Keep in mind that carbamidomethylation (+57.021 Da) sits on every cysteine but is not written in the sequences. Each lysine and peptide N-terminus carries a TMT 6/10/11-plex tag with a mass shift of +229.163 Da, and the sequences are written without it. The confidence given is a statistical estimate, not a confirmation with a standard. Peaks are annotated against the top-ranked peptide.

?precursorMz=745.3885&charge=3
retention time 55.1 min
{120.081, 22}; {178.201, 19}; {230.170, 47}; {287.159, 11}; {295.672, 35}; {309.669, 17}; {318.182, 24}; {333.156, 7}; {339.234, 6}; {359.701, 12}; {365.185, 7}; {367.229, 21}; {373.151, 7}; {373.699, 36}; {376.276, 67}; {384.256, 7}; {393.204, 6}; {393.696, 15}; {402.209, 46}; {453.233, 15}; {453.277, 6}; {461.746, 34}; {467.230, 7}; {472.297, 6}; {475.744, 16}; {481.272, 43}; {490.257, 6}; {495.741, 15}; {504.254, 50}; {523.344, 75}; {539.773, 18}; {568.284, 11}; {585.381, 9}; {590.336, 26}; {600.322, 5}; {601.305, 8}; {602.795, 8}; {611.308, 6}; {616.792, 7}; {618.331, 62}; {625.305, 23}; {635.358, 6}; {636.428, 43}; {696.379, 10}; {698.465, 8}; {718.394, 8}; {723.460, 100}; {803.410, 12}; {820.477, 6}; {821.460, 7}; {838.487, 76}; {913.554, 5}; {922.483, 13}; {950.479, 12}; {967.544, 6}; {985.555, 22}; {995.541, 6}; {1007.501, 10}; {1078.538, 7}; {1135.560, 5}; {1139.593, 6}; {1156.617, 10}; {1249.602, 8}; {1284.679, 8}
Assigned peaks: y(1) +K 376.276, y(2) +F 523.344, y(3) +L 636.428, y(4) +S 723.460, y(5) +N(deam) 838.487, y(6) +F 985.555, y(8) +GN 1156.617, y(10) +GA 1284.679, b(1) +H 367.229, b(2) +N 481.272, b(3) +H 618.331, b(3)++ 309.669, b(4)++ +Q 373.699, b(5) +G 803.410, b(5)++ 402.209, b(6) +F 950.479, b(6)++ 475.744, b(7) +G 1007.501, b(7)++ 504.254, b(8) +A 1078.538, b(8)++ 539.773, b(9) +G 1135.560, b(9)++ 568.284, b(10) +N 1249.602, b(10)++ 625.305, y(5)-H2O 820.477, y(5)-NH3 821.460, y(6)-H2O 967.544, y(8)-NH3 1139.593, b(3)-H2O 600.322, b(3)-NH3 601.305, b(4)-NH3++ 365.185, b(5)-H2O++ 393.204, b(5)-NH3++ 393.696, b(6)-NH3++ 467.230, b(7)-NH3++ 495.741, b(10)-NH3++ 616.792, a(1) 339.234, a(2) 453.277, a(3) 590.336, a(6) 922.483, int(QGF) 333.156, immonium F 120.081, tag ion 230.170
Likeliest peptide: HNHQGFGAGNFN(deam)SLFK
Certainty: high, 99%
Molecular formula: C96[13C]8H150N26[15N]2O27 | Theoretical neutral mass: 2233.1434 Da | Matched intensity: 81% | Bonds covered: 15 of 15 | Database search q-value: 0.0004 | From protein: 4-hydroxyphenylpyruvate dioxygenase (Hpd, P49429) | Location: 354-369 | Species: Mus musculus | Stretches of unproven order: none

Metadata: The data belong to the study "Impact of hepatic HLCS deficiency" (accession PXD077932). Organism: Mus musculus. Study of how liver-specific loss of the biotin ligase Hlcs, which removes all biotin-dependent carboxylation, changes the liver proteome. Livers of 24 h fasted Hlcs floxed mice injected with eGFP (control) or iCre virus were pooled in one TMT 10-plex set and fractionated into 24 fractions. Recorded for this sample: run type: fraction series; material: liver; genotype: Hlcs floxed; time: 24 h fasted; tmt mix: eGFP-injected control and iCre-injected Hlcs liver knockout; fraction: 7. The protein sample was treated with trypsin for digestion. The instrument in this experiment was Orbitrap Fusion Lumos; ions were fragmented by HCD.